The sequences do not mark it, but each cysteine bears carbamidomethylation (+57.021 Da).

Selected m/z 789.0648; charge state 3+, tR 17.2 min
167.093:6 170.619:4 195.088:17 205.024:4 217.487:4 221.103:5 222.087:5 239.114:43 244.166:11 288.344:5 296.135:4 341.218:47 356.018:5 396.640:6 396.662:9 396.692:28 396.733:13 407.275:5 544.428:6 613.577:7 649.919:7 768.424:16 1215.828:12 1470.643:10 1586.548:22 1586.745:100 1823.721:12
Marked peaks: 221.10 b2-H2O | 239.11 b2 | 244.17 y2 | 296.14 b3 | 341.22 y3 | 768.42 y8
Best match: THGATSTSTHGATSTAKPAASTPPK
P(correct): 0.60

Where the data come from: The sample was sourced from Schistosoma mansoni. Recorded for this sample: material: esophageal fragment; time: adult, 45 days after mouse infection. Enzyme used for proteolysis: trypsin.